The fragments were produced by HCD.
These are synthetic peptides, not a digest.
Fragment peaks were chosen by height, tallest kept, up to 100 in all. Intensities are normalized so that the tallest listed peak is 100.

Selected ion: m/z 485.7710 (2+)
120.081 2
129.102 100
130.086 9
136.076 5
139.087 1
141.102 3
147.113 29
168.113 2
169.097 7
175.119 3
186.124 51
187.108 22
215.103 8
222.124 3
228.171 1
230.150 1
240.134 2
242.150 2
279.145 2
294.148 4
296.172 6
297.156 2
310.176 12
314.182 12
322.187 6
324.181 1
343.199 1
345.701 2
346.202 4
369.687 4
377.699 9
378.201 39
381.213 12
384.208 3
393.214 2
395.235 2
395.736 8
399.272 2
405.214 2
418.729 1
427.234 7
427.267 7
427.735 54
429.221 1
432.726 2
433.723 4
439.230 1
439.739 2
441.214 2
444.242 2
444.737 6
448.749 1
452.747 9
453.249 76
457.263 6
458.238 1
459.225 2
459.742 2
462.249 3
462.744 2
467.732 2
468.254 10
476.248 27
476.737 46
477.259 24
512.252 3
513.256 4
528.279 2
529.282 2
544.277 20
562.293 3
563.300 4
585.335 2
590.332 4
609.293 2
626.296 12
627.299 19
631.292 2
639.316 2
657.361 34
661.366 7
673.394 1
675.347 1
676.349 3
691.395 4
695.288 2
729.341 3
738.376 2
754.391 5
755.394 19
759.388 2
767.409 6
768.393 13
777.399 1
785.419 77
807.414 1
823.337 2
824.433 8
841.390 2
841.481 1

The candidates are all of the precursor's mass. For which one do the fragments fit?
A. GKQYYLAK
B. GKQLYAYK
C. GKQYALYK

Option B.

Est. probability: 99%
Explained peaks: y1-H2O+ 129.102, y1-NH3+ 130.086, immonium Y 136.076, y1+ 147.113, b2-H2O+ 168.113, b2-NH3+ 169.097, b2+ 186.124, b3-H2O+ 296.172, b3-NH3+ 297.156, y2+ 310.176, b3+ 314.182, y3+ 381.213, y6++ 393.214, a4+ 399.272, internal QLY 405.214, b4+ 427.267, y7-NH3++ 448.749, y7++ 457.263, internal QLYA 476.248, p-NH3++ 477.259, y4+ 544.277, b5+ 590.332, y5+ 657.361, b6+ 661.366, y6-NH3+ 768.393, y6+ 785.419, b7+ 824.433